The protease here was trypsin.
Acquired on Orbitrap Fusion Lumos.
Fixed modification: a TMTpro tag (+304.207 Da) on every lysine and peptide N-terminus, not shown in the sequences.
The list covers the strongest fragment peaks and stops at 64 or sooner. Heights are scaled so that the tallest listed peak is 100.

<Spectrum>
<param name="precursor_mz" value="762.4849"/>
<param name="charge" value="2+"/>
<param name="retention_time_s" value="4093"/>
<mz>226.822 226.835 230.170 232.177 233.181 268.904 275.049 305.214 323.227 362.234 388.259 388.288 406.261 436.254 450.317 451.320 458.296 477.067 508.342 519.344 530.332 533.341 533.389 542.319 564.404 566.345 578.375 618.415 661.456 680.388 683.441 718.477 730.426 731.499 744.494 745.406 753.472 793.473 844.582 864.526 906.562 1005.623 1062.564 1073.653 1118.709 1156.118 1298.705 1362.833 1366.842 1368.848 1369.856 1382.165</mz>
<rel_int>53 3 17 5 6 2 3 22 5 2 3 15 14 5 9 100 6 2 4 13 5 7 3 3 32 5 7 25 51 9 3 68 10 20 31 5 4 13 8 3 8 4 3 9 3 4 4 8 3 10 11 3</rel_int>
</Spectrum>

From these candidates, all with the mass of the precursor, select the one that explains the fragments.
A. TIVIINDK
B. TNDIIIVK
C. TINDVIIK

(A)

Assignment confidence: 0.99
Peak assignments: y1 (451.320), b3 (618.415), cleaved tag (305.214), b4 (731.499), b1 (406.261), b2 (519.344), y4 (793.473), y3 (680.388), b7 (1073.653), b5 (844.582), y5 (906.562), y2 (566.345), y6 (1005.623), y7 (1118.709)